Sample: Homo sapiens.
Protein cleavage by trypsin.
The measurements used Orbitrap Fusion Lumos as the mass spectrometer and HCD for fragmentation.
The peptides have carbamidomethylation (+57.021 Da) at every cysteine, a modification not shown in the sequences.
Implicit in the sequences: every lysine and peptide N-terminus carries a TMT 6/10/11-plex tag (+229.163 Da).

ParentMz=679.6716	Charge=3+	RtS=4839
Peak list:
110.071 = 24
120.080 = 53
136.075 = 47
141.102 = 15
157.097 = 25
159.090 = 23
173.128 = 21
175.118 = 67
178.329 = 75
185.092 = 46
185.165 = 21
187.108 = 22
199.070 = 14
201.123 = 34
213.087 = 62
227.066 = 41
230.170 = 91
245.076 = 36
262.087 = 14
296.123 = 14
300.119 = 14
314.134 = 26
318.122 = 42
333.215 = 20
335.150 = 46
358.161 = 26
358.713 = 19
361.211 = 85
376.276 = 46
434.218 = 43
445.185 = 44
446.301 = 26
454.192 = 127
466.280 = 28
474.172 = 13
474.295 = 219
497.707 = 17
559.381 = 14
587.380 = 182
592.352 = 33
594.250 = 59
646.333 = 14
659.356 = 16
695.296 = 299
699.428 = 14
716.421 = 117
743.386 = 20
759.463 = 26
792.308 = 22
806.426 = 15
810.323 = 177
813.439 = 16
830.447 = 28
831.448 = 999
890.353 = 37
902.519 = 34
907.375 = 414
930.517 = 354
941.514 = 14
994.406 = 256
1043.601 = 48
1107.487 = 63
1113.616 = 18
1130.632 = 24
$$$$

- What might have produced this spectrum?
  MIIEDVLSPDTCVCR
Match probability: 99%

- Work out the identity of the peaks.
  831.448 b5+, 907.375 y7+, 930.517 b6+, 695.296 y5+, 994.406 y8+, 474.295 b2+, 587.380 b3+, 810.323 y6+, 454.192 y7++, 716.421 b4+, 230.170 whole tag, 361.211 b1+, 175.118 y1+, 1107.487 y9+, 213.087 int PD, 594.250 y4+, 1043.601 b7+, 335.150 y2+, 185.092 int SP, 445.185 y7-H2O++, 434.218 y3+, 318.122 y2-NH3+, 227.066 int ED-H2O, 890.353 y7-NH3+, 245.076 int ED, 902.519 a6+, 201.123 int LS, 446.301 a2+, 358.161 int IED, 314.134 int PDT, 157.097 int SP-CO, 1130.632 b8+, 792.308 y6-H2O+, 173.128 int LS-CO, 333.215 a1+, 497.707 y8++, 813.439 b5-H2O+, 300.119 int SPD, 262.087 int TC, 559.381 a3+, 296.123 int PDT-H2O

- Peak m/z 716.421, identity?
  Peak m/z 716.421 -> b4+: the first 4 residues (MIIE), charge 1+.

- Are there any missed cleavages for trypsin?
  It has none.

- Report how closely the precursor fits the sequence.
  The expected m/z is 679.6721, making the error -0.7 ppm.

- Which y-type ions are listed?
  y1, y2, y3, y4, y5, y6, y7, y8 and y9.